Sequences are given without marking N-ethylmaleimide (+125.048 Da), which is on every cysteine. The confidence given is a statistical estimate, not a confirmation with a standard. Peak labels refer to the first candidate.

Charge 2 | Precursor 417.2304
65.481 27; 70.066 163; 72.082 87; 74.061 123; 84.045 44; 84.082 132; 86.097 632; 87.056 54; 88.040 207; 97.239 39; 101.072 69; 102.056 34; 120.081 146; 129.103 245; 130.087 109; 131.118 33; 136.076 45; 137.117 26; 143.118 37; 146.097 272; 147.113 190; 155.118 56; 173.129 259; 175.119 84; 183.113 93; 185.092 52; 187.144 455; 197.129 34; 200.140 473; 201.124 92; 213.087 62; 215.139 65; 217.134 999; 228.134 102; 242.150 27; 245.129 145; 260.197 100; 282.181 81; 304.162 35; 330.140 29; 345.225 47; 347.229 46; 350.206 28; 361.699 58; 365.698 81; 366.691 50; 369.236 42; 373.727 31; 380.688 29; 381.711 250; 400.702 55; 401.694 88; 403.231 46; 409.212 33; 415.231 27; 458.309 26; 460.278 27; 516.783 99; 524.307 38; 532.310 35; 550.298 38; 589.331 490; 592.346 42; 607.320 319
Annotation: {"y1 +K": 147.113, "y2 +L": 260.197, "y3 +S": 347.229, "y5 +GQ": 532.310, "y6 +G": 589.331, "b2 +[+26.0157]-AF": 245.129, "y1-18": 129.103, "y1-17": 130.087, "a1": 70.066, "a2": 217.134, "int. GGQS": 330.140, "imm Q-17": 84.045, "imm K-17": 84.082, "imm L/I": 86.097, "imm Q": 101.072, "imm F": 120.081}
Peptide: [+26.0157]-AFGGQSLK
How sure: 0.75
Also possible: anything else (confidence 0.25)

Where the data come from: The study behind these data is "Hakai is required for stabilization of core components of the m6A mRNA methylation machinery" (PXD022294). The biological source of the sample is Drosophila melanogaster. Conditions of this sample: strain: S2R+; material: cells; silac mix: Hakai knockdown (heavy) vs lacZ control knockdown (light), forward. Digestion: trypsin. The fragmentation method was HCD, and the measurements were made on Q Exactive Plus.